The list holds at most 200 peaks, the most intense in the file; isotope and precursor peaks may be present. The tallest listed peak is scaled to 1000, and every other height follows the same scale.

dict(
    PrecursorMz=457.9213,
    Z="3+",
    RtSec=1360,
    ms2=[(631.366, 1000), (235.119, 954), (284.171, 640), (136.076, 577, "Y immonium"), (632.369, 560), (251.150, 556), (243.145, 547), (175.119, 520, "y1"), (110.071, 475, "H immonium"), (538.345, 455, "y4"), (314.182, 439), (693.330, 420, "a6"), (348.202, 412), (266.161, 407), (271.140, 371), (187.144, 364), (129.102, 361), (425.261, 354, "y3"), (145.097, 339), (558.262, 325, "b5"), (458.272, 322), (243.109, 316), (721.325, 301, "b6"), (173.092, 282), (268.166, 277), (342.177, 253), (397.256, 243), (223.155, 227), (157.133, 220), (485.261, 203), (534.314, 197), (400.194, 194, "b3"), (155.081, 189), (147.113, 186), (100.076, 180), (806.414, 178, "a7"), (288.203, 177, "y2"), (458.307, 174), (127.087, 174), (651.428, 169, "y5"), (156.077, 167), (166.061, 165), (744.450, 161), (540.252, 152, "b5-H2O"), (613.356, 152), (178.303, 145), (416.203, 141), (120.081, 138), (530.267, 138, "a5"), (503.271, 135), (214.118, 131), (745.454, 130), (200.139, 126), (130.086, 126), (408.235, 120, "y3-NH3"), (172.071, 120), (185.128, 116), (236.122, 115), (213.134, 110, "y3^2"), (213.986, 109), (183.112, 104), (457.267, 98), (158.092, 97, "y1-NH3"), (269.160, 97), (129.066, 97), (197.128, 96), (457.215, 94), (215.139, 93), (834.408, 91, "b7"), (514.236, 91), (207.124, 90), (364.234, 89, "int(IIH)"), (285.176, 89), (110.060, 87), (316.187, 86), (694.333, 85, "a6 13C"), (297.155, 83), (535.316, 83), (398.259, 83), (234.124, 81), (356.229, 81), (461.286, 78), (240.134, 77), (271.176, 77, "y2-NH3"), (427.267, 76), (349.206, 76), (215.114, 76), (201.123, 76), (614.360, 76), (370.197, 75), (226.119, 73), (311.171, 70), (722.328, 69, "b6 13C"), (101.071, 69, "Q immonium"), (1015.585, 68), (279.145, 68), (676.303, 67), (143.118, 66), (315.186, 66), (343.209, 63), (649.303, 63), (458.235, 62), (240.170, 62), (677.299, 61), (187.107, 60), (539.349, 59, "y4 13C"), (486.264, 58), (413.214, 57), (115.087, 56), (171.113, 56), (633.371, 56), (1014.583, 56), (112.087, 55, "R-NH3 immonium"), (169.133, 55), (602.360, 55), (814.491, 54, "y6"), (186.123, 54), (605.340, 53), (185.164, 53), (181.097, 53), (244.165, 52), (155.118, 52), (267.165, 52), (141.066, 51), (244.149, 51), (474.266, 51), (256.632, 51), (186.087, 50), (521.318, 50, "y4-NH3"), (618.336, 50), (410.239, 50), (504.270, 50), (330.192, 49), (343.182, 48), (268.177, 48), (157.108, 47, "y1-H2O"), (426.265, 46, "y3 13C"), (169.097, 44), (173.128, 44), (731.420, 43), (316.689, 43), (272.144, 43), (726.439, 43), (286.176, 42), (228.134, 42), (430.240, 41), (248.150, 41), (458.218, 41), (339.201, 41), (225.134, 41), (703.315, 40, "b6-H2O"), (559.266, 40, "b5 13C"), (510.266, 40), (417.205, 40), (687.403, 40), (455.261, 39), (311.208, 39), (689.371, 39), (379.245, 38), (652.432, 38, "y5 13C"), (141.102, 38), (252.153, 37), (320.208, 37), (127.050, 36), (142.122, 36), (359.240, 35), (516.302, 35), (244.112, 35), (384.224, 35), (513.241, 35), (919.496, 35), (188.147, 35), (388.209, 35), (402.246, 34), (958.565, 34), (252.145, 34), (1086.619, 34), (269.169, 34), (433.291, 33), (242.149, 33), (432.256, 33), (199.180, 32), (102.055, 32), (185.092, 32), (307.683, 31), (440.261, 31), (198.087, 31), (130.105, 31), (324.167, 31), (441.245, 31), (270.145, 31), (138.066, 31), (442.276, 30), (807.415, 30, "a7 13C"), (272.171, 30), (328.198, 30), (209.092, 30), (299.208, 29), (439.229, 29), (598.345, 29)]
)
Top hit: RQDGTYIIHLR (prob. 0.99)
Modifications: none
Chemical formula: C60H98N20O17
Monoisotopic mass: 1370.7419 Da
Mass error: +0.1 ppm
Matched intensity: 23%
Backbone bonds with an ion: 7 of 10
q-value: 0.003
Source protein: Small ribosomal subunit protein uS2 (O3P69_008893, A0AAW0TP93)
Residues: 42-52
Order not shown by the fragments: R1-D3, G4-T5

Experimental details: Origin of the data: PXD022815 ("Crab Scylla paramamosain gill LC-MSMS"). Taxonomy: Scylla paramamosain. For digestion, trypsin was used. For these measurements the instrument was Orbitrap Fusion Lumos and fragmentation was done by HCD.